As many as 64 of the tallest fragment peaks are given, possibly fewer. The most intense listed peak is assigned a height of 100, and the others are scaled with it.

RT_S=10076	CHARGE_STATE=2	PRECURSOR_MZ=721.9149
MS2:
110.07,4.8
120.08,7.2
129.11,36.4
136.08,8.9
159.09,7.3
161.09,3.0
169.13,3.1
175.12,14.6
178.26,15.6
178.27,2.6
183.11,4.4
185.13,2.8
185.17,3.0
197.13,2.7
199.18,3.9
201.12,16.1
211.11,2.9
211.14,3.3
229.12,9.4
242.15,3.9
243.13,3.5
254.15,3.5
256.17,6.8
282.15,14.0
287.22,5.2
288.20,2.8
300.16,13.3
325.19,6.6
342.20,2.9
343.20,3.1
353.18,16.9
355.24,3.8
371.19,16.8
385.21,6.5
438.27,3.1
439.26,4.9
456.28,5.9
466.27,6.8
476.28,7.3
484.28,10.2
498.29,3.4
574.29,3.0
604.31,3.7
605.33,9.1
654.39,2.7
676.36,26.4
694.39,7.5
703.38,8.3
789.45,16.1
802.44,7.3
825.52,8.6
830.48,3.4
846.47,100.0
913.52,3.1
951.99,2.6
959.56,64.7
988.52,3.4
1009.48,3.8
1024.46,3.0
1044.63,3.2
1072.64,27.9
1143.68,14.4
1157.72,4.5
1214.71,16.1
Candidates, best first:
1. EVAALLGIAESTLR	very strong, 99%
Mods: none
Formula: C63H111N17O21
Calculated monoisotopic mass: 1441.8140 Da
Error: +0.8 ppm
Matched intensity: 67%
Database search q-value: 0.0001
From protein: Plasmid partitioning protein RepAa2 (repAa2, Q2K2C5)
Taxon: Rhizobium etli
Neutral mass: 1441.815 Da
Order taken from the database: E1-V2, S11-T12
Peak annotations: 175.12 (y1) | 185.13 (internal-AL) | 201.12 (a2) | 211.11 (b2-18) | 229.12 (b2) | 242.15 (internal-VAA) | 256.17 (internal-AAL) | 282.15 (b3-18) | 288.20 (y2) | 300.16 (b3) | 343.20 (a4) | 353.18 (b4-18) | 355.24 (internal-VAAL) | 371.19 (b4) | 456.28 (a5) | 466.27 (b5-18) | 476.28 (y4) | 484.28 (b5) | 605.33 (y5) | 654.39 (b7) | 676.36 (y6) | 789.45 (y7) | 846.47 (y8) | 959.56 (y9) | 1072.64 (y10) | 1143.68 (y11) | 1214.71 (y12)

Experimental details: The sample originates from Rhizobium etli CFN 42. Experimental condition: strain: CFN42; material: free-living cells; setting: free-living culture; time: 6 h growth; medium: minimal medium with ammonium chloride and succinate. enzyme=trypsin. Setup: LTQ, HCD.